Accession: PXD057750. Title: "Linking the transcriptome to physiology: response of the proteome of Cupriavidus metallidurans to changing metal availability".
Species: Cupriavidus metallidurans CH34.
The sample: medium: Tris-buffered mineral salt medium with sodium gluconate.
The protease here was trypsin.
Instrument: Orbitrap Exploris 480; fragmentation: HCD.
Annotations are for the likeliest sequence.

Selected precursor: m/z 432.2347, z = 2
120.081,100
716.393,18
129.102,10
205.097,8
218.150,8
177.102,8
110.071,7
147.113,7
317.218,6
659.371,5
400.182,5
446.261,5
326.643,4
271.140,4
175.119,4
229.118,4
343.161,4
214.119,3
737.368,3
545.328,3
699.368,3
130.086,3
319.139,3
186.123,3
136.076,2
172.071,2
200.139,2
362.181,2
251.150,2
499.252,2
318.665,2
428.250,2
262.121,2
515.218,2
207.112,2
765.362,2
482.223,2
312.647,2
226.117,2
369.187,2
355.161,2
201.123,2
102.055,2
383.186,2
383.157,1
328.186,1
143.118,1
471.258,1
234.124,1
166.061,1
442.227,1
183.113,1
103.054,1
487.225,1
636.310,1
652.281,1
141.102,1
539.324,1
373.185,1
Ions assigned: y1 (147.113) | y2 (218.150) | y3 (317.218) | y4 (446.261) | y5 (545.328) | y6 (659.371) | y7 (716.393) | b2 (205.097) | b3 (319.139) | y1-H2O (129.102) | y1-NH3 (130.086) | y2-H2O (200.139) | y2-NH3 (201.123) | y4-H2O (428.250) | y7-NH3 (699.368) | a2 (177.102) | int. GN (172.071) | int. NV-CO (186.123) | int. NV (214.119) | int. VE (229.118) | int. GNV (271.140) | int. VEV (328.186) | int. NVE (343.161) | int. GNVE (400.182) | int. NVEV (442.227) | imm E (102.055) | imm F (120.081)
Hits:
#1 FGNVEVAK	0.99
Monoisotopic mass: 862.4549 Da
Precursor error: -0.0 ppm
Bonds covered: 7 of 7
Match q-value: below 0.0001
Source protein: Small ribosomal subunit protein uS7 (rpsG, Q1LI28)
Protein's organism: Cupriavidus metallidurans
Measured neutral mass: 862.455 Da